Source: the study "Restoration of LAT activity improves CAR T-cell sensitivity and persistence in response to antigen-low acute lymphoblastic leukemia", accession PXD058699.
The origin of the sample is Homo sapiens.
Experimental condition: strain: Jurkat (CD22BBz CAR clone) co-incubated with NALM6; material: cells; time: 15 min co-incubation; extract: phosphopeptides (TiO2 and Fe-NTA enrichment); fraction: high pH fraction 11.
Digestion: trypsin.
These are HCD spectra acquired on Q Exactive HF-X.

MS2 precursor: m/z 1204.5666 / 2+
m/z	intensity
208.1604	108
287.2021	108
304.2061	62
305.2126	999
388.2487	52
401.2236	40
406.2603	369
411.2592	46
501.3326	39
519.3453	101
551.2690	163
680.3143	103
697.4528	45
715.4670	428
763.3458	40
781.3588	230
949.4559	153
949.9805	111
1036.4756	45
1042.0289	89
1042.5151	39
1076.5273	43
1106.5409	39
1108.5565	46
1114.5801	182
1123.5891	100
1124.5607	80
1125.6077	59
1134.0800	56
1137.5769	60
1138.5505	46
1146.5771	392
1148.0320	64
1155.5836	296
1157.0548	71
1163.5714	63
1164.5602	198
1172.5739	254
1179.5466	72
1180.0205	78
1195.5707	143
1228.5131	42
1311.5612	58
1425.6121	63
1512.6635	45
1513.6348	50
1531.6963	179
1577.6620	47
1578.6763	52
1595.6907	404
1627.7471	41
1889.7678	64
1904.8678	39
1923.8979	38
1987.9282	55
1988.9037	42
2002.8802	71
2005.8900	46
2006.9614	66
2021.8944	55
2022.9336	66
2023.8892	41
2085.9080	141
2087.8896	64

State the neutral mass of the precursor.
Applying (m/z − 1.00728) × 2 yields 2407.119 Da.

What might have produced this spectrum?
{"SR[Label:13C(6)]WDETPASQM[Oxidation]GGST[Phospho]PVLTPGK[Label:2H(4)]": "almost certain"}

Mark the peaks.
- 208.16: y(2)
- 287.20: y(3)-18
- 305.21: y(3)
- 388.25: y(4)-18
- 406.26: y(4)
- 411.26: PVLT internal
- 501.33: y(5)-18
- 519.35: y(5)
- 551.27: b(4)
- 680.31: b(5)
- 697.45: y(7)-18
- 715.47: y(7)
- 763.35: b(6)-18
- 781.36: b(6)
- 949.46: b(8)
- 1036.48: b(9)
- 1155.58: parent-98^2
- 1164.56: b(10)
- 1172.57: parent-64^2
- 1195.57: parent-18^2
- 1311.56: b(11)
- 1425.61: b(13)
- 1512.66: b(14)
- 1595.69: b(15)-98
- 1627.75: y(16)
- 1889.77: b(17)
- 1904.87: b(18)-98
- 2002.88: b(18)
- 2085.91: b(19)-18

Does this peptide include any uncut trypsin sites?
Missed sites: 0.

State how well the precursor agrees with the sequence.
Theoretical m/z = 1204.5635, thus error = +2.6 ppm.

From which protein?
Splicing factor 3B subunit 1 (SF3B1, O75533), residues 336 to 357.